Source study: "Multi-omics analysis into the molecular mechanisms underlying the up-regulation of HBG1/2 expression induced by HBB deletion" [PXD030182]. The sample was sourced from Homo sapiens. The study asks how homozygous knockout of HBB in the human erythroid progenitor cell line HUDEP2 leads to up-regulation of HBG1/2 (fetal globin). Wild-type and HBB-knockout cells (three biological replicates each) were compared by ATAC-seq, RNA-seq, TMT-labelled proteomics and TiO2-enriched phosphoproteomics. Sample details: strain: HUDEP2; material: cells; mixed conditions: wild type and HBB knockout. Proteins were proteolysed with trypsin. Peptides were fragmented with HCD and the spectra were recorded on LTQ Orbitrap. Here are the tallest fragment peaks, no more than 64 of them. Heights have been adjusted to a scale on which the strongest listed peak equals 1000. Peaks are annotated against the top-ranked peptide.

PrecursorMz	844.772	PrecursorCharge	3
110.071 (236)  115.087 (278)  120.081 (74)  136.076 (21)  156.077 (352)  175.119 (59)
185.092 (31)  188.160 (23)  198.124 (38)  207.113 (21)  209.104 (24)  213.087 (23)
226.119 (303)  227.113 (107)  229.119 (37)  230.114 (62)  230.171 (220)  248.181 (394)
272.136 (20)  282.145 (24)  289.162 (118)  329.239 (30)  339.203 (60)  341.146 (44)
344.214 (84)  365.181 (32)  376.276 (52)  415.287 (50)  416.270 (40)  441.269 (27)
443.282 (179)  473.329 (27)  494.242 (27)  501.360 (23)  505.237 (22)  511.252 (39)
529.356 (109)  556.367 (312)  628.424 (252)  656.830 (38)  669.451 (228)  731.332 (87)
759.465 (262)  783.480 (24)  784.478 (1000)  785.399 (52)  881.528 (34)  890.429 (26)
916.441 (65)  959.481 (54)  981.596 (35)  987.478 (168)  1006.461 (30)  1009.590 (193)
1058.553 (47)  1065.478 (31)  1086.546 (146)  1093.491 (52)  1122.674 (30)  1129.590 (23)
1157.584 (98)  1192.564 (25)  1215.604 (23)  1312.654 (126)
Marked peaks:
b5: 759.47
b4: 628.42
whole tag: 230.17
y2: 289.16
b3: 529.36
y6: 731.33
F immonium: 120.08
y1: 175.12
y9: 1093.49
b2: 416.27
y8: 1006.46
b1: 329.24
y10: 1192.56
a3: 501.36
y4: 505.24
y2-NH3: 272.14
ID: (+229.16)-VSLVMPPSTQAVSFQPETDNR - 99%
Monoisotopic mass: 2531.2893 Da; Matched intensity: 21%; Bond coverage: 12 of 20; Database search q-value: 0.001; Species: Homo sapiens; Observed mass: 2531.294 Da; Order taken from the database: P6-A11, F14-Q15, P16-E17, T18-D19